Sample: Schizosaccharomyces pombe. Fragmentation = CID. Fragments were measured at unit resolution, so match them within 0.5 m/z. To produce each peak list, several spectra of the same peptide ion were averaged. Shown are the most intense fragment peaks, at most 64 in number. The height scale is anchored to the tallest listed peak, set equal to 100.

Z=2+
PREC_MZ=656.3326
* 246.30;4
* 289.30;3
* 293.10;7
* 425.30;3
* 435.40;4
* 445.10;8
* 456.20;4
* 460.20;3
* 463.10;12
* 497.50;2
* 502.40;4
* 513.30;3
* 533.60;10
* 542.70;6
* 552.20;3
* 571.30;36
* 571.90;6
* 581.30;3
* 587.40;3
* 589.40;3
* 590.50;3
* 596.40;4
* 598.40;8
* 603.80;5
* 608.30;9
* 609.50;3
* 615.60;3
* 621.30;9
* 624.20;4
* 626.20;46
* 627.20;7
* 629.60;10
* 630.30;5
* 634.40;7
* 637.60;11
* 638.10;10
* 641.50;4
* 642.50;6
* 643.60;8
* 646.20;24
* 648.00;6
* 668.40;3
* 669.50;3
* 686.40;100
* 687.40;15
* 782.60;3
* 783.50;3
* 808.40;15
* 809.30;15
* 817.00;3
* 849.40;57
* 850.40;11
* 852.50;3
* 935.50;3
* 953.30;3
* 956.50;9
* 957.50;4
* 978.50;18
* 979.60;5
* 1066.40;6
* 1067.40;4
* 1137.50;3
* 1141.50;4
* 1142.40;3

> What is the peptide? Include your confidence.
GLYEYPETLAR
Confidence in the match: 0.99

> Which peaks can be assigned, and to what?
[(425.30, "y7²⁺"), (445.10, "b4-H2O"), (460.20, "y4"), (463.10, "b4"), (571.30, "y9²⁺"), (589.40, "y5"), (608.30, "b5-H2O"), (626.20, "b5"), (627.20, "b5 13C"), (668.40, "y6-H2O"), (686.40, "y6"), (687.40, "y6 13C"), (849.40, "y7"), (850.40, "y7 13C"), (953.30, "b8"), (978.50, "y8"), (979.60, "y8 13C"), (1066.40, "b9"), (1067.40, "b9 13C"), (1137.50, "b10"), (1141.50, "y9"), (1142.40, "y9 13C")]

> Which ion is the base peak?
m/z 686.40: y6, the last 6 residues (PETLAR), charge 1+.

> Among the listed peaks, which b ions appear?
b4, b5, b8, b9 and b10.

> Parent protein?
Putative ATP-dependent RNA helicase C550.03c (SPCC550.03c, O59801), residues 73 to 83.